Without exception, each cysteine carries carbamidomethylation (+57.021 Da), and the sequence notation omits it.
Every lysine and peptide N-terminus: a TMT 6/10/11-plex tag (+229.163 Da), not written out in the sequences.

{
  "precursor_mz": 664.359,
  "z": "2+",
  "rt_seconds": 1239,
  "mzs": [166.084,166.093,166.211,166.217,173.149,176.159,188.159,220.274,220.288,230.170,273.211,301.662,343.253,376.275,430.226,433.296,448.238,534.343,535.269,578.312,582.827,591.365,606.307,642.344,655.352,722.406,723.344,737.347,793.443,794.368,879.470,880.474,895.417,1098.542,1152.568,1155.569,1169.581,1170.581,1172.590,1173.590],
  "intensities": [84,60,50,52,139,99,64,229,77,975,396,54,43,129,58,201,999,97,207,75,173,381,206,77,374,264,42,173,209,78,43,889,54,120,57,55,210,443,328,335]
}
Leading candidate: W(diox)SAMGTGK - 0.90
Mods: dioxidation on W1; Chemical formula: C52[13C]8H96N12[15N]2O17S; Intensity explained: 62%; Bond coverage: 7 of 7; Source protein: Tungsten ABC transporter substrate-binding protein (DQK91_04890, A0A6P1ZKL6); Location: 59-66; Stretches of unproven order: none
Ion assignments: 230.17: tag ion; 376.28: y1; 433.30: y2; 448.24: b1; 534.34: y3; 535.27: b2; 578.31: a3; 591.37: y4; 606.31: b3; 655.35: parent-18(2+); 722.41: y5; 737.35: b4; 793.44: y6; 794.37: b5; 880.47: y7; 895.42: b6

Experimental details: Taxon: Oceanidesulfovibrio marinus. Sample conditions: run type: fraction series; strain: CS1; material: cells. Proteins were cut into peptides with trypsin. Acquired on Q Exactive Plus with HCD.